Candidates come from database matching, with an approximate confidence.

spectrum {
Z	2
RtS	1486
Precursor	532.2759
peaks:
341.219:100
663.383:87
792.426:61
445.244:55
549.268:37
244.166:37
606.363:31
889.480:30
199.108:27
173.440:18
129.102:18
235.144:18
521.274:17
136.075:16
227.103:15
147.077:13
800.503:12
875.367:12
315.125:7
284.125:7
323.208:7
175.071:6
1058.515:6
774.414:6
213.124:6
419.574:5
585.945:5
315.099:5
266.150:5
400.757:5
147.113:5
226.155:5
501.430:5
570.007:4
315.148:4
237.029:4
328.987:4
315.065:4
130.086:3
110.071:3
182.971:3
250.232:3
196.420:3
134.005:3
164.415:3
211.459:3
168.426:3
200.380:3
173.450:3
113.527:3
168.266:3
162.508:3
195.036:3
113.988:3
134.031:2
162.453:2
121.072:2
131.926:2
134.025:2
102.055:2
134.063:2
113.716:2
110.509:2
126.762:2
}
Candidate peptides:
* SSPEGPPAPPK (confidence 0.99)
Monoisotopic mass: 1062.5346 Da
Mass error: +2.5 ppm
Intensity explained: 72%
Bonds covered: 7 of 10
Source protein: Chromatin assembly factor 1 subunit A (CHAF1A, Q13111)
Organism: Homo sapiens
Residues whose order the peaks leave open: P6-A8
Ion assignments: 102.055 = imm. E | 129.102 = y(1)-H2O | 130.086 = y(1)-NH3 | 147.077 = a(2) | 147.113 = y(1) | 175.071 = b(2) | 199.108 = internal PE-CO | 226.155 = y(2)-H2O | 227.103 = internal PE | 244.166 = y(2) | 266.150 = internal PPA | 284.125 = internal PEG | 323.208 = y(3)-H2O | 341.219 = y(3) | 445.244 = y(9)++ | 549.268 = internal PEGPPA | 606.363 = y(6) | 663.383 = y(7) | 774.414 = y(8)-H2O | 792.426 = y(8) | 889.480 = y(9)

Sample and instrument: Source species: Homo sapiens. The peptides under study were measured in the absence of a protease digestion step. Instrument: Orbitrap Fusion.